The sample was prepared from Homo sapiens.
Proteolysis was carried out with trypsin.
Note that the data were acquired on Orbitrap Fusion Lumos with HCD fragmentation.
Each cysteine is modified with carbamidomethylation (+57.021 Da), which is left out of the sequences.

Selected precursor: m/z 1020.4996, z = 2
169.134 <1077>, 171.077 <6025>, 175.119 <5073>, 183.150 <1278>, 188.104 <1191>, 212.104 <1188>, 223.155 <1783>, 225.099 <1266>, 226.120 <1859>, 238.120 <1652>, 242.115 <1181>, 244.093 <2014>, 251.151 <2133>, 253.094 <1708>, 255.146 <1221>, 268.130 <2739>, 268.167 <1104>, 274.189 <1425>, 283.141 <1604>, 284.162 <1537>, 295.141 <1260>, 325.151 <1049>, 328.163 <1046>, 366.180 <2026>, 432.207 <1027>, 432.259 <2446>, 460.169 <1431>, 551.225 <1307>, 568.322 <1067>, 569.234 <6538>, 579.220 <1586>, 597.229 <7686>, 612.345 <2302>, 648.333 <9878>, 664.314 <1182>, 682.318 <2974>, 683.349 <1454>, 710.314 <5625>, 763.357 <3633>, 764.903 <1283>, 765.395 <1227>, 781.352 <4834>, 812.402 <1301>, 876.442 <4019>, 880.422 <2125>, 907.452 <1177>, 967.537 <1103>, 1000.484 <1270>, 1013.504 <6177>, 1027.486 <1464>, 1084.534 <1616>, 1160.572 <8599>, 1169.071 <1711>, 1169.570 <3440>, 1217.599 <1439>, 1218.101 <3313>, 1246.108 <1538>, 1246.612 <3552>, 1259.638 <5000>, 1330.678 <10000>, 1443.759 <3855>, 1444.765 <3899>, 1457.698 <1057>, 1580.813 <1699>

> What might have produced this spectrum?
1. DTQDHLAVFHLDSEASVR (99%)

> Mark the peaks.
175.119 y1; 274.189 y2; 432.259 y4; 648.333 y6; 763.357 y7; 876.442 y8; 1013.504 y9; 1160.572 y10; 1259.638 y11; 1330.678 y12; 1443.759 y13; 1580.813 y14; 460.169 b4; 597.229 b5; 710.314 b6; 781.352 b7; 880.422 b8; 1027.486 b9; 579.220 b5-H2O; 569.234 a5; 682.318 a6; 223.155 int HL-CO; 225.099 int DH-CO; 244.093 int QD; 251.151 int HL; 253.094 int DH; 366.180 int DHL; 1444.765 y13 isotope

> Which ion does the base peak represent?
The peak at m/z 1330.678 belongs to y12, i.e. the last 12 residues (AVFHLDSEASVR), charge 1+.

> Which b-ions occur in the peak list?
b4, b5, b6, b7, b8 and b9.

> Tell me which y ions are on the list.
y1, y2, y4, y6, y7, y8, y9, y10, y11, y12, y13 and y14.